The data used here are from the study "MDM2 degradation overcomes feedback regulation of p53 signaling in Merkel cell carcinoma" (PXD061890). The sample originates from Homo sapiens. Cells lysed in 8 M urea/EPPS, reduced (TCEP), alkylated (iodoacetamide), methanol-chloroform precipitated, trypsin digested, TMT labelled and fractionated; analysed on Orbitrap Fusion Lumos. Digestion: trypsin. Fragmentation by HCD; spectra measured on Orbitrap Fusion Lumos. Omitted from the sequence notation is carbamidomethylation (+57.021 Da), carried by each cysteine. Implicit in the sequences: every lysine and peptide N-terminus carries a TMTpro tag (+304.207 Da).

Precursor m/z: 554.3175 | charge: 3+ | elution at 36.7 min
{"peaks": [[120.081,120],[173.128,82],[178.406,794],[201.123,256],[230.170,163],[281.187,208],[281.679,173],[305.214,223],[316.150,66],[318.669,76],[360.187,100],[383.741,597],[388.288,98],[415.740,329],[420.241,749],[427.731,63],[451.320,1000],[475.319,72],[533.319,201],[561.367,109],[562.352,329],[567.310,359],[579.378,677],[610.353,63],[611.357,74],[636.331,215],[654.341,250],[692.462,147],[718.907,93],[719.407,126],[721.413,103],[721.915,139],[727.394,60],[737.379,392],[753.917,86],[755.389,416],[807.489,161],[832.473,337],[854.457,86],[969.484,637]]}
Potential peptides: {"N[Deamidated]FSTVDIQK": "99%"}
Molecular formula: C62[13C]14H123N13[15N]4O23
Calculated mass: 1659.9329 Da
Mass error: -1.3 ppm
Bond coverage: 8 of 8
Protein match: DNA mismatch repair protein Msh2 (MSH2, P43246)
Residues: 538-546
Measured neutral mass: 1659.931 Da
Order not shown by the fragments: none
Ions assigned:
120.081 immonium F
173.128 int. TV-CO
201.123 int. TV
281.679 y2-NH3++
305.214 whole tag
316.150 int. TVD
420.241 b1
451.320 y1
561.367 y2-H2O
562.352 y2-NH3
567.310 b2
579.378 y2
636.331 b3-H2O
654.341 b3
692.462 y3
727.394 a4
737.379 b4-H2O
755.389 b4
807.489 y4
854.457 b5
969.484 b6